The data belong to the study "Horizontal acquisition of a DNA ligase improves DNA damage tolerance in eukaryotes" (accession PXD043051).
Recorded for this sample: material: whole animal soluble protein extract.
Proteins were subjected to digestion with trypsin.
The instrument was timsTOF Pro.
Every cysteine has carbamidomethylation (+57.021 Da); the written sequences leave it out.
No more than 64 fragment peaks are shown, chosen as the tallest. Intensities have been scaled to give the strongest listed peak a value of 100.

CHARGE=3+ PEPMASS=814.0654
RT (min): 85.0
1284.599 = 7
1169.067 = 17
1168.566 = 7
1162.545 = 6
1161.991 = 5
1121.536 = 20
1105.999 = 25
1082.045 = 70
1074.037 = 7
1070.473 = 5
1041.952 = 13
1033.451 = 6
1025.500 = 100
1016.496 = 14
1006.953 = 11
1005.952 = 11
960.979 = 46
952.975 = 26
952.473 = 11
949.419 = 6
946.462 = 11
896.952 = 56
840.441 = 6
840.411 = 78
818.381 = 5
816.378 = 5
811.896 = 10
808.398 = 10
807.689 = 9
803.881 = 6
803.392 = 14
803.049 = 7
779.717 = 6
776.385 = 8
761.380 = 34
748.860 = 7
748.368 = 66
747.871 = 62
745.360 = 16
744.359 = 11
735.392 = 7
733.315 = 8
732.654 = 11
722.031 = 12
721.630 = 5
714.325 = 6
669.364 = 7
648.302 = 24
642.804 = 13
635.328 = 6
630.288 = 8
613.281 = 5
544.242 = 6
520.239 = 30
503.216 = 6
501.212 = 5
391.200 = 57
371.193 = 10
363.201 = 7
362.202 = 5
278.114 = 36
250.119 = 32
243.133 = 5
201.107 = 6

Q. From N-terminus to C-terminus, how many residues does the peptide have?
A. It contains 20 residues.

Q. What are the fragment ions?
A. 1121.54 y(9); 1284.60 y(10); 642.80 y(10)++; 747.87 y(12)++; 811.90 y(13)++; 840.41 y(14)++; 896.95 y(15)++; 278.11 b(2); 391.20 b(3); 520.24 b(4); 648.30 b(5); 761.38 b(6); 946.46 b(8); 1025.50 b(17)++; 803.39 y(13)-NH3++; 952.47 y(16)-NH3++; 503.22 b(4)-NH3; 630.29 b(5)-H2O; 744.36 b(6)-NH3; 250.12 a(2); 363.20 a(3); 808.40 parent-NH3+++; 243.13 internal-LE; 371.19 internal-LEQ; 501.21 internal-HSFE; 748.37 y(12)++ isotope

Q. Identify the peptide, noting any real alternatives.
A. NYLEQLGQPLYHSFETEIMK [near certain]

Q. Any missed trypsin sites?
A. No missed sites.

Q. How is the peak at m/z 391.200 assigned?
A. Ion b(3) is the peak at m/z 391.200: the first 3 residues (NYL), charge 1+.

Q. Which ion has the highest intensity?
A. m/z 1025.500 is b(17)++: the first 17 residues (NYLEQLGQPLYHSFETE), charge 2+.

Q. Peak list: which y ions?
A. y9, y10, y12, y13, y14 and y15.